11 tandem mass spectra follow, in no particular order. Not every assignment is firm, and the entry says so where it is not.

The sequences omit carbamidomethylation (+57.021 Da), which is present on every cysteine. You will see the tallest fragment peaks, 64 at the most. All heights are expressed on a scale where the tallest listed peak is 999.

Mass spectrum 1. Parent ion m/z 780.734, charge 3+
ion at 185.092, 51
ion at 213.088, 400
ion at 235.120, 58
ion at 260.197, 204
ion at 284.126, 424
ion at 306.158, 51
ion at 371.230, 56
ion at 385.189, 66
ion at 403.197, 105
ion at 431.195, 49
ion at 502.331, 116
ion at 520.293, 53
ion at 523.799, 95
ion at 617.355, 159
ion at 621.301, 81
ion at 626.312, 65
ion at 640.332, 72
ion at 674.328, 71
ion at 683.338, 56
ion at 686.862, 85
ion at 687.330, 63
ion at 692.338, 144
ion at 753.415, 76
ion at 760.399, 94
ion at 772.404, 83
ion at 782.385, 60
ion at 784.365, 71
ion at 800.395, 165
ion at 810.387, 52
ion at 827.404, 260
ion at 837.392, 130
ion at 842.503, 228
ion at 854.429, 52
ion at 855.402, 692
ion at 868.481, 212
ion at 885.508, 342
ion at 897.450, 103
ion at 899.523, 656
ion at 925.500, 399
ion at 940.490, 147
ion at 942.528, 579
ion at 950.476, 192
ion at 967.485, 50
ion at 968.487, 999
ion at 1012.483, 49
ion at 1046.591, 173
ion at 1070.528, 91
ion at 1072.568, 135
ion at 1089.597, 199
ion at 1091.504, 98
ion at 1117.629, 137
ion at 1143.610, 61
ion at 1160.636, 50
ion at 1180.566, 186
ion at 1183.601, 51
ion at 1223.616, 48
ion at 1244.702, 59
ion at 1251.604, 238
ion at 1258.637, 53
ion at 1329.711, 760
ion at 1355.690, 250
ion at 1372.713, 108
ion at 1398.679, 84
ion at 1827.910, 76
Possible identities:
  APHTLGDYLPDAFGPK[+43.0058]DLEIK (90%)
Fragment annotation: {"b9+": 968.487, "b8+": 855.402, "y8+": 942.528, "PDA internal": 284.126, "PD internal": 213.088, "y8-NH3+": 925.500, "y7+": 885.508, "a8+": 827.404, "y12-NH3+": 1355.690, "b12+": 1251.604, "y7-NH3+": 868.481, "y2+": 260.197, "y9+": 1089.597, "b9-H2O+": 950.476, "b11+": 1180.566, "y5+": 617.355, "a9+": 940.490, "b7+": 692.338, "y9-NH3+": 1072.568, "b8-H2O+": 837.392, "y4+": 502.331, "y12+": 1372.713, "y12++": 686.862, "b13+": 1398.679, "PHTLGD internal": 621.301, "b7-H2O+": 674.328, "b12++": 626.312, "y10-NH3+": 1143.610, "PH internal": 235.120, "y3-H2O+": 371.230, "b5+": 520.293, "y11-NH3+": 1258.637, "PD-CO internal": 185.092, "b3+": 306.158, "y10+": 1160.636, "PDAF internal": 431.195, "a12+": 1223.616}

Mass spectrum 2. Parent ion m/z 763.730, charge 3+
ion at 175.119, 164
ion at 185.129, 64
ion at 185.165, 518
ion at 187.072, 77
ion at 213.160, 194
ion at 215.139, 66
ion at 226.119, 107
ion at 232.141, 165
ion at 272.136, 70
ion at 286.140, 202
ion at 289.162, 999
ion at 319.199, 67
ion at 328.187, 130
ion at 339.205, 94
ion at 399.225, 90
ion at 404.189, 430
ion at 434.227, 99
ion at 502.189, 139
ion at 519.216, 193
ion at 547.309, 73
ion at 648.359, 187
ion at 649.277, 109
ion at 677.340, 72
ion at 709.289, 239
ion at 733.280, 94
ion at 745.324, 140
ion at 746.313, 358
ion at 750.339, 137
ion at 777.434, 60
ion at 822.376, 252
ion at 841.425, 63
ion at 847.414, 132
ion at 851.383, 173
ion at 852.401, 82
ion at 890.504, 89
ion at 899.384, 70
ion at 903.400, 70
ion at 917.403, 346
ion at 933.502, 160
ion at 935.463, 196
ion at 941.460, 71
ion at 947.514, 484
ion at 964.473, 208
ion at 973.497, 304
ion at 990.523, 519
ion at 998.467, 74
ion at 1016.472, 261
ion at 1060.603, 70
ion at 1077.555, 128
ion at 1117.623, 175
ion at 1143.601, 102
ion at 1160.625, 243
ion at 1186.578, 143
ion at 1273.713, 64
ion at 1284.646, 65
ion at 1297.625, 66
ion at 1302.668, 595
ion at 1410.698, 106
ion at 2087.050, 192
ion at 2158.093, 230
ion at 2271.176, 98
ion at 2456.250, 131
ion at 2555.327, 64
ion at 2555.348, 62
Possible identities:
  DVIASASNSVDLGLVVGESMLGR (85%)
Fragment annotation: {"y9+": 947.514, "y11+": 1117.623, "y2+": 232.141, "y1+": 175.119, "b3+": 328.187, "b4+": 399.225, "y10+": 1060.603}

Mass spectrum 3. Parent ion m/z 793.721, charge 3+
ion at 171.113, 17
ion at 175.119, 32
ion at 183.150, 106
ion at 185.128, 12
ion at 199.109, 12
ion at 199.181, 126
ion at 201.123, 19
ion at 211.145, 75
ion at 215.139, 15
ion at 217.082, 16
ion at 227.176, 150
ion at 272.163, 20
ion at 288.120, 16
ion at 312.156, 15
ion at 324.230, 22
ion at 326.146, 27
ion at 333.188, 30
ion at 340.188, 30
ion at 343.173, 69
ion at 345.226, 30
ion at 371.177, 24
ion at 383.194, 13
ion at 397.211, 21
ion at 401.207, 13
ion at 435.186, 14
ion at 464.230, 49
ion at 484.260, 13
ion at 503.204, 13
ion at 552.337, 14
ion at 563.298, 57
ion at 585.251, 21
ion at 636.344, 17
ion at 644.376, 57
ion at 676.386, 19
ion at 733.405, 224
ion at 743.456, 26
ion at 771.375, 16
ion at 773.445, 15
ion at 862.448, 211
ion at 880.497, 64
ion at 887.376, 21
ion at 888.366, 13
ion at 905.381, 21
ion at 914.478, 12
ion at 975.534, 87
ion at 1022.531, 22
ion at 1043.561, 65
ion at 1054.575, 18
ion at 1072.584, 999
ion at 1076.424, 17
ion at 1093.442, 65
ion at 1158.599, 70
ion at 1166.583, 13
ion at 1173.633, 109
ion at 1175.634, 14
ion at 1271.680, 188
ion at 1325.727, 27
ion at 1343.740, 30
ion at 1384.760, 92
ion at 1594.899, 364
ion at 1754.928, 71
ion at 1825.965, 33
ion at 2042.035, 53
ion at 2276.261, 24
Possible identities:
  NGK[+43.0058]CVDTSMGLTPLEGLVMGTR (70%)
  [+43.0058]-NGKCVDTSMGLTPLEGLVMGTR (20%)
Same sequence; the site is what is uncertain.
Fragment annotation, taking the likeliest candidate: {"y10+": 1072.584, "y7+": 733.405, "y8+": 862.448, "y11+": 1173.633, "PL-CO internal": 183.150, "y9+": 975.534, "PL internal": 211.145, "b3+": 343.173, "b10+": 1093.442, "y5+": 563.298, "y4+": 464.230, "y1+": 175.119, "PLE internal": 340.188, "y3+": 333.188, "y13+": 1343.740, "y13-H2O+": 1325.727, "b3-NH3+": 326.146, "b5-NH3+": 585.251, "PLEG internal": 397.211, "b8+": 905.381, "b8-H2O+": 887.376, "GLT internal": 272.163, "y6+": 676.386, "y10-H2O+": 1054.575, "GL internal": 171.113, "b10-NH3+": 1076.424, "DT internal": 217.082, "LT internal": 215.139, "b4+": 503.204, "TP internal": 199.109}

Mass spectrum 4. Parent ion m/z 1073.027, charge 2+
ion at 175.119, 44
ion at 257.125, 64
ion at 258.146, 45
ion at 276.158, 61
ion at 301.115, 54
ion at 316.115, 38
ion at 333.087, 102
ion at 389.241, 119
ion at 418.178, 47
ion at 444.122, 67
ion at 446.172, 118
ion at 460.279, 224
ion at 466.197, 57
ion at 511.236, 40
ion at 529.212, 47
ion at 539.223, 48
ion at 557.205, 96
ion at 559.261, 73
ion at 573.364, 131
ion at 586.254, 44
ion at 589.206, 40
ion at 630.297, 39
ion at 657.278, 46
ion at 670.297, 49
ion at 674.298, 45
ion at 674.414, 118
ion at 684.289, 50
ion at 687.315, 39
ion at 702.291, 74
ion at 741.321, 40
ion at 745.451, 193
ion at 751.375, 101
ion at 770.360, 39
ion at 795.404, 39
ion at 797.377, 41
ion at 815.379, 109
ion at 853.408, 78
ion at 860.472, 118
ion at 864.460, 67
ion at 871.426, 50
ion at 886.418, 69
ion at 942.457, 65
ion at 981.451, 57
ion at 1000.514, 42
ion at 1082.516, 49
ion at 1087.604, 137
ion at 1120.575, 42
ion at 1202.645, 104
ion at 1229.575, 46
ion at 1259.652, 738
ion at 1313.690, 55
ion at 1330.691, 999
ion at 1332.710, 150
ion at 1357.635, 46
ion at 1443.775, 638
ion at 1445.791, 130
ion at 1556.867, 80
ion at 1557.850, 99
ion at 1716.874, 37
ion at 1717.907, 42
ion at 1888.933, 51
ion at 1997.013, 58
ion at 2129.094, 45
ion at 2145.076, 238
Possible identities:
  GAQN[+0.9840]GCIIAGDNLDATLALEK (98%)
Fragment annotation: {"y13+": 1330.691, "y12+": 1259.652, "y14+": 1443.775, "y4+": 460.279, "y7+": 745.451, "y10+": 1087.604, "y5+": 573.364, "y3+": 389.241, "y6+": 674.414, "N[+0.9840]GCI internal": 446.172, "y8+": 860.472, "b8+": 815.379, "y11+": 1202.645, "N[+0.9840]GC internal": 333.087, "y15+": 1556.867, "b7+": 702.291, "b9+": 886.418, "b3+": 257.125, "y2+": 276.158, "QN[+0.9840]G internal": 301.115, "y18+": 1888.933, "b7-H2O+": 684.289, "y2-H2O+": 258.146, "a7+": 674.298, "b8-H2O+": 797.377, "b6+": 589.206, "y16+": 1716.874}

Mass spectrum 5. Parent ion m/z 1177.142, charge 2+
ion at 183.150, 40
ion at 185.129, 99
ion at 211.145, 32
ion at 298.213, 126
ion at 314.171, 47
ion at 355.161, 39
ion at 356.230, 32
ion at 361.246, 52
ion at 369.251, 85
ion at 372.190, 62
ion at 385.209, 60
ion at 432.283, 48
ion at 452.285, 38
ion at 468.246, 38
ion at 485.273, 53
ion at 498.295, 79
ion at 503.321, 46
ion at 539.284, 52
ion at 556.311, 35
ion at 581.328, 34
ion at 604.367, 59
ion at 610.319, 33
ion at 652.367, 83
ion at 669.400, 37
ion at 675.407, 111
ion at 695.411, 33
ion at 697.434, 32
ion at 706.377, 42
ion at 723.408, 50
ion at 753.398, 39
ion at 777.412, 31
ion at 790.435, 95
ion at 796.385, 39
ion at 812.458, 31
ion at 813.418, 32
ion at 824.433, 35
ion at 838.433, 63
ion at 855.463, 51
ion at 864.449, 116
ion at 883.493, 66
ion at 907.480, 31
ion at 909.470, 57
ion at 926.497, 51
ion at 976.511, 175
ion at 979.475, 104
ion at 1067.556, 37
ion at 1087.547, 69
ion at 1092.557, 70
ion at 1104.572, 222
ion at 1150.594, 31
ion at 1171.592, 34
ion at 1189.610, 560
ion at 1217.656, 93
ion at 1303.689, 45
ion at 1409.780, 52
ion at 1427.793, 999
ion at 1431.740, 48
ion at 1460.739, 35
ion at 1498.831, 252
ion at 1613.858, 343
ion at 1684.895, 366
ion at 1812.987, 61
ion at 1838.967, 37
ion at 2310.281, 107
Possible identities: no reliable match

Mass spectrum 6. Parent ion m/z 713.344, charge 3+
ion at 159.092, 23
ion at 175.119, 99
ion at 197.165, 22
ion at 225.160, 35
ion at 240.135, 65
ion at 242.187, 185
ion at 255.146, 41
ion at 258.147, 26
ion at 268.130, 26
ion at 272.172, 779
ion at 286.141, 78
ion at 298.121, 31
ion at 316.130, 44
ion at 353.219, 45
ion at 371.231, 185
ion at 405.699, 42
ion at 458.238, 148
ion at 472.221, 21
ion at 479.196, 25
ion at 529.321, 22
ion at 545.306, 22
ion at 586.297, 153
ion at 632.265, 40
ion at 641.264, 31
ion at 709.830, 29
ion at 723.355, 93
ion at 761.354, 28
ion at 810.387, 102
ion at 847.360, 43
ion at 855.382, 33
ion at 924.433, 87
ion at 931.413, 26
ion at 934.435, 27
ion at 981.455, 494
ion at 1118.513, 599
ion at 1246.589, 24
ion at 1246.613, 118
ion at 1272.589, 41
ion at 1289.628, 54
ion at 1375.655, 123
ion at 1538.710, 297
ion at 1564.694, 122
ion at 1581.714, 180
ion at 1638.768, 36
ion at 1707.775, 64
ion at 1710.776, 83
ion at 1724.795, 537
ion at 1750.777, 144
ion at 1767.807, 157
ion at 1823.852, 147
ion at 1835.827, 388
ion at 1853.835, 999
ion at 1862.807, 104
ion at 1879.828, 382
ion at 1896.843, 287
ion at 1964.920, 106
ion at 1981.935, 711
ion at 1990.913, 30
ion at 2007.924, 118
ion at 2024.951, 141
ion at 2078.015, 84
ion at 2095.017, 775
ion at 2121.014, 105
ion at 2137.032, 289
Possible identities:
  IKEWYEK[+43.0058]HGNSHQGEPR (85%)
Fragment annotation: {"y2+": 272.172, "y10+": 1118.513, "y9+": 981.455, "y15-NH3+": 1879.828, "y15+": 1896.843, "b3+": 371.231, "b2+": 242.187, "y13+": 1581.714, "y14+": 1767.807, "y5+": 586.297, "y4+": 458.238, "y14-NH3+": 1750.777, "y16+": 2024.951, "y13-NH3+": 1564.694, "y16-NH3+": 2007.924, "y7+": 810.387, "y1+": 175.119, "y6+": 723.355, "y8+": 924.433, "KE-H2O internal": 240.135, "y11+": 1289.628, "b3-H2O+": 353.219, "EW internal": 316.130, "y7++": 405.699, "y11-NH3+": 1272.589, "y2-NH3+": 255.146, "b2-NH3+": 225.160, "EW-H2O internal": 298.121, "y12++": 709.830, "KE internal": 258.147, "EWY internal": 479.196, "imm(W)": 159.092}

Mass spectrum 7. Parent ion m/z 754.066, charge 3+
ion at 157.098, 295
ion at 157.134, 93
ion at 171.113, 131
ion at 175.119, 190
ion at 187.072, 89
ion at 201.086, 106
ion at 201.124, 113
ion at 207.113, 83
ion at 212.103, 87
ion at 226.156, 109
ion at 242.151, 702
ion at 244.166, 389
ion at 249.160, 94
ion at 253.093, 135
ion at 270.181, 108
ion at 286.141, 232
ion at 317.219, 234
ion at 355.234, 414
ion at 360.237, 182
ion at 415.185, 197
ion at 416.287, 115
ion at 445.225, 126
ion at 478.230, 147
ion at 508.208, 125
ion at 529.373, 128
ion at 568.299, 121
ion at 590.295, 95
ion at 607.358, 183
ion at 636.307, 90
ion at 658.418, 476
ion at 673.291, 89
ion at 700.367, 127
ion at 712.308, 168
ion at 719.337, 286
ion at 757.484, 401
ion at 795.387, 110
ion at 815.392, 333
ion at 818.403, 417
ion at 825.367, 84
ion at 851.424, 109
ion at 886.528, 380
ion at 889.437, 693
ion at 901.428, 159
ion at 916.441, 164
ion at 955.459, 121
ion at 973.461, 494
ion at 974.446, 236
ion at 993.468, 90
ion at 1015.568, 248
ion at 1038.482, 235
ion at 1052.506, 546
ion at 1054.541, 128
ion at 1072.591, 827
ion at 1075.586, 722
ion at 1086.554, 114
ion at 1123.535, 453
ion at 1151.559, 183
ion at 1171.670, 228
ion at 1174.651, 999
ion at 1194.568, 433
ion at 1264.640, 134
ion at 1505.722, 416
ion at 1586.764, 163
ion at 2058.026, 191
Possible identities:
  LKDLHPELEVIGTN[+0.9840]GDNAVPK (90%)
Fragment annotation: {"b10+": 1174.651, "b9+": 1075.586, "y10+": 973.461, "y2+": 244.166, "y8+": 815.392, "b5+": 607.358, "y9+": 916.441, "y10-H2O++": 478.230, "y7+": 700.367, "PELEV internal": 568.299, "y10-H2O+": 955.459, "y11+": 1086.554, "y2-H2O+": 226.156, "VIG internal": 270.181}

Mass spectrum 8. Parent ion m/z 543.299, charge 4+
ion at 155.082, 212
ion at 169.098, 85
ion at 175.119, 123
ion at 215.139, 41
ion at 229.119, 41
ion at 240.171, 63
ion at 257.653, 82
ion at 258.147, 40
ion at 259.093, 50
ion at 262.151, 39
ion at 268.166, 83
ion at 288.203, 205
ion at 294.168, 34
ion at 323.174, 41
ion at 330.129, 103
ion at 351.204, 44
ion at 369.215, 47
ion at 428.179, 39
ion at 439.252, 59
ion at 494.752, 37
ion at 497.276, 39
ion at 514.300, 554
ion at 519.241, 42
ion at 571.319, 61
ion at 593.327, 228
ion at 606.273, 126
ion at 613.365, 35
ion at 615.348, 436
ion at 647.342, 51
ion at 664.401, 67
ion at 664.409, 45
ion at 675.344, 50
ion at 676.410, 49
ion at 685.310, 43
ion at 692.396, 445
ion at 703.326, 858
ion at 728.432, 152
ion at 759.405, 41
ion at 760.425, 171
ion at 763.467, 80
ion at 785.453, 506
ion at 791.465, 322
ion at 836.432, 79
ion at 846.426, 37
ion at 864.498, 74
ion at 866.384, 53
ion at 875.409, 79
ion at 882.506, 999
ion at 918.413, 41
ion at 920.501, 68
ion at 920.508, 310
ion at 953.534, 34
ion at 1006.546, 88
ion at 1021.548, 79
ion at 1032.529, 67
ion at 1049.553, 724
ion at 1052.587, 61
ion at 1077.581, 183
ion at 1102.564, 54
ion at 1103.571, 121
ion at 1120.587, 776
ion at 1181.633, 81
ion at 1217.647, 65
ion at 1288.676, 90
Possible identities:
  RHQK[+43.0058]VVEEAPAPGITPELR (90%)
Fragment annotation: {"y8+": 882.506, "b9+": 1120.587, "b8+": 1049.553, "y4+": 514.300, "y7+": 785.453, "b5+": 692.396, "y5+": 615.348, "b6+": 791.465, "b7+": 920.508, "b4+": 593.327, "PG internal": 155.082, "y2+": 288.203, "y6+": 728.432, "y1+": 175.119, "b9-NH3+": 1103.571, "EEA internal": 330.129, "b11+": 1288.676, "AP internal": 169.098, "PGI internal": 268.166, "y4++": 257.653, "a6+": 763.467, "y8-H2O+": 864.498, "b8-NH3+": 1032.529, "a5+": 664.401, "b10+": 1217.647, "EE internal": 259.093, "PGIT internal": 369.215, "VE internal": 229.119, "IT internal": 215.139, "PAPG internal": 323.174, "y4-NH3+": 497.276, "b2+": 294.168}

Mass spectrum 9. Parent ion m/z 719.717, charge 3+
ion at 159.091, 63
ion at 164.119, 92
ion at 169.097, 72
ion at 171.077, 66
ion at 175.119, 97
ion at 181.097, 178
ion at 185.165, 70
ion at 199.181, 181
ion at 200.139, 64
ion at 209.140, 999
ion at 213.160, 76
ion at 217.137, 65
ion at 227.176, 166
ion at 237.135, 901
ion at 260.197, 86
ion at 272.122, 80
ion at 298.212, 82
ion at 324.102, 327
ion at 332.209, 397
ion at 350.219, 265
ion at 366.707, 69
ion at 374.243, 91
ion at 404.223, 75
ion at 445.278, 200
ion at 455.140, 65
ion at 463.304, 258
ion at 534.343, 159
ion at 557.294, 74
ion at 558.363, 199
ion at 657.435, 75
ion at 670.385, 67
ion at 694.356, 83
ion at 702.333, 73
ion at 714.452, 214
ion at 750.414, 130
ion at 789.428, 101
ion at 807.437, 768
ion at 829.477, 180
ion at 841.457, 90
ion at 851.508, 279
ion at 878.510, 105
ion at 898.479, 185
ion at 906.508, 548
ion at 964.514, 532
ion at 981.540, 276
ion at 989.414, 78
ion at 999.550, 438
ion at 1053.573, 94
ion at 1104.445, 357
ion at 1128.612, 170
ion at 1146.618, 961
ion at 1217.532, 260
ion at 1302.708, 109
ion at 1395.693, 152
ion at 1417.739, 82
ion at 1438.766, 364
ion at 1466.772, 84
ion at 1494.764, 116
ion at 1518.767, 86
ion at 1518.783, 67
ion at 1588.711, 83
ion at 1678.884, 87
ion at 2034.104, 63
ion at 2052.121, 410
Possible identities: not identified

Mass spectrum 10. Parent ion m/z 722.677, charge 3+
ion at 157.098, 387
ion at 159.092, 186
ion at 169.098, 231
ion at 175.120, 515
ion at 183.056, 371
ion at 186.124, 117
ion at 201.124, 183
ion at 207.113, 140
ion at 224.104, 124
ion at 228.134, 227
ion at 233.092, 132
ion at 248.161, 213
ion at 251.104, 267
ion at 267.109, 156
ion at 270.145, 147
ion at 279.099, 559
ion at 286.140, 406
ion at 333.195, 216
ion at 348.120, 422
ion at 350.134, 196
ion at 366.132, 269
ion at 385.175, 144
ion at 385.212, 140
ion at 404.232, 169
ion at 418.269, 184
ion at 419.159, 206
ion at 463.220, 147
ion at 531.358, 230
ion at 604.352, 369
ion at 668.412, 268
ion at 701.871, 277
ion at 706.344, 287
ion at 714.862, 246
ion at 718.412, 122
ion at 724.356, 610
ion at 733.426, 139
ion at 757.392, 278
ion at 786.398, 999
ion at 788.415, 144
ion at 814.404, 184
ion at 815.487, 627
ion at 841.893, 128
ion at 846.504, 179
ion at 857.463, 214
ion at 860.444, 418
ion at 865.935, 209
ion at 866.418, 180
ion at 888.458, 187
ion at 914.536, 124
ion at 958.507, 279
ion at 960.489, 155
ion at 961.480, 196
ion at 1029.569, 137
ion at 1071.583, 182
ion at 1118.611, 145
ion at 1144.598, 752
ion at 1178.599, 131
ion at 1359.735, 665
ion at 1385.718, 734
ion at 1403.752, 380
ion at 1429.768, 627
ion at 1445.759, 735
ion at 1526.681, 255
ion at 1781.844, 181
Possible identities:
  GVEVVGVSFDSEFVHNAW[+31.9898]R (35%)
Fragment annotation: {"y1+": 175.120, "b3+": 286.140, "b2+": 157.098, "y12+": 1526.681, "y7+": 961.480, "imm(W)": 159.092, "y6+": 814.404, "y15+": 1781.844, "b4+": 385.212, "y14++": 841.893, "y3-NH3++": 224.104}

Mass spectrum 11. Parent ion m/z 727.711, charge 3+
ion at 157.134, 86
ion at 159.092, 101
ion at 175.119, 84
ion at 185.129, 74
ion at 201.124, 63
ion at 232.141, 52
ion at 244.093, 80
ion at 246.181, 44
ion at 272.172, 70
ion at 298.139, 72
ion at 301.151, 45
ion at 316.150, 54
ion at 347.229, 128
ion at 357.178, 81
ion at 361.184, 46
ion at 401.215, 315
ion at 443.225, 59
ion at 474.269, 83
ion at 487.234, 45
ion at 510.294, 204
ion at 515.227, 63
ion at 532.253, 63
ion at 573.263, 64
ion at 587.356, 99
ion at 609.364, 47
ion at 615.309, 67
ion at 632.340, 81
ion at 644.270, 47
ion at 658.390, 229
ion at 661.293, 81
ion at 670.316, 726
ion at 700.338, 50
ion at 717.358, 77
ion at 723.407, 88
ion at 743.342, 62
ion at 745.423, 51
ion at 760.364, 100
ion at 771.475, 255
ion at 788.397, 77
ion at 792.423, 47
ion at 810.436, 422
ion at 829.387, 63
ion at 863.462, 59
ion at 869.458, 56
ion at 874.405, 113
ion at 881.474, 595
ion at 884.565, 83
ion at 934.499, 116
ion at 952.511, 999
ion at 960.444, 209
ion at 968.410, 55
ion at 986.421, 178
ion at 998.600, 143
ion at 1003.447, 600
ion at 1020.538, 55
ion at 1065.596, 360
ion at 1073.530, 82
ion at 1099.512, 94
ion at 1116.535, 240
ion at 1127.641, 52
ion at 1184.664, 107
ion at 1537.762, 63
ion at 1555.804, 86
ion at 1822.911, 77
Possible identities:
  SSWK[+43.0058]EVNELIAASNVYTVK (80%)
  [+43.0058]-SSWKEVNELIAASNVYTVK (5%)
Same sequence; the site is what is uncertain.
Fragment annotation, taking the likeliest candidate: {"y9+": 952.511, "b8+": 1003.447, "y8+": 881.474, "y7+": 810.436, "y10+": 1065.596, "b9+": 1116.535, "y4+": 510.294, "b8-NH3+": 986.421, "y3+": 347.229, "y9-H2O+": 934.499, "b7+": 874.405, "imm(W)": 159.092, "b6+": 760.364, "b9-NH3+": 1099.512, "y6+": 723.407, "IA-CO internal": 157.134, "NEL internal": 357.178, "b5+": 661.293, "NE internal": 244.093, "IA internal": 185.129, "b10++": 615.309, "TV internal": 201.124, "b4+": 532.253, "b4-NH3+": 515.227, "b6-NH3+": 743.342, "y8-H2O+": 863.462, "y5+": 609.364, "b5-NH3+": 644.270, "y7-H2O+": 792.423, "WK[+43.0058]E internal": 487.234, "K[+43.0058]E internal": 301.151, "y2+": 246.181}

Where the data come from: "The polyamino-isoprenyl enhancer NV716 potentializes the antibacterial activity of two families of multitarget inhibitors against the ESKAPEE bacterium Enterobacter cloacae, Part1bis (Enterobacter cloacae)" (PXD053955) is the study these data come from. Material from Enterobacter cloacae was analysed. The digest was prepared with trypsin. Run on Q Exactive Plus. Where isotope peaks gave a fragment's charge, it was converted to its singly charged m/z.